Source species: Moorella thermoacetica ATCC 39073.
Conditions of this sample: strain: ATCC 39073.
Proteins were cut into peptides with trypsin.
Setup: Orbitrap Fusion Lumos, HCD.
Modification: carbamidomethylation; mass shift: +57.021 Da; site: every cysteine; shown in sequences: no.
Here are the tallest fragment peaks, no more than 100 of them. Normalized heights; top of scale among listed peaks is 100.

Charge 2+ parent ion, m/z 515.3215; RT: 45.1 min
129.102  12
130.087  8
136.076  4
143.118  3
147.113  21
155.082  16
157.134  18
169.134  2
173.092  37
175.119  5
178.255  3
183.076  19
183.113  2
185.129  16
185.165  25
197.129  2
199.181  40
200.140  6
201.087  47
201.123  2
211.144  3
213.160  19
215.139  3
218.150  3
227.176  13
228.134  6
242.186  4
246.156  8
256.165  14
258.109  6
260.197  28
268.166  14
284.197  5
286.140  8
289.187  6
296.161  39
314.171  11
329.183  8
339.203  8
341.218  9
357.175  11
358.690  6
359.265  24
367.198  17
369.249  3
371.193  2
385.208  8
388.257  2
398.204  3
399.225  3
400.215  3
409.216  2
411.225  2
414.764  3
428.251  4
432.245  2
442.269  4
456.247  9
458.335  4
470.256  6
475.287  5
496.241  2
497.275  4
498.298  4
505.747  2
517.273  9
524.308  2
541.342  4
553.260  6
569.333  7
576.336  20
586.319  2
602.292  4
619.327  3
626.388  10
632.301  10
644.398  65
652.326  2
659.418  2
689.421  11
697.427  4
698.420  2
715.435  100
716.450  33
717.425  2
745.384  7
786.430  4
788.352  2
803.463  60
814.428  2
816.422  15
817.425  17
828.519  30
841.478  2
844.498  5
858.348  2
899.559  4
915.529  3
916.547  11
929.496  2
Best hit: IINITSVAAK, probability 0.99
Elemental formula: C46H84N12O14; Monoisotopic mass: 1028.6230 Da; Matched intensity: 21%; From protein: Short-chain dehydrogenase/reductase SDR (Moth_0426, Q2RLD2); Position in protein: 139-148; Organism: Moorella thermoacetica; Precursor neutral mass: 1028.628 Da; Order not fixed by the main ion series: none
Annotated peaks:
129.10 → y1-H2O
130.09 → y1-NH3
147.11 → y1
199.18 → a2
200.14 → y2-H2O
201.12 → y2-NH3
218.15 → y2
227.18 → b2
289.19 → y3
341.22 → b3
388.26 → y4
475.29 → y5
576.34 → y6
689.42 → y7
786.43 → y8-NH3
803.46 → y8
916.55 → y9
Another precursor seems to contribute: EALAEGVVLK/2 at m/z 514.80, with b2 201.09, y2 260.20, b3 314.17, y3 359.27, b4 385.21, y4 458.34, y6 644.40, y7 715.44, y8 828.52, y9 899.56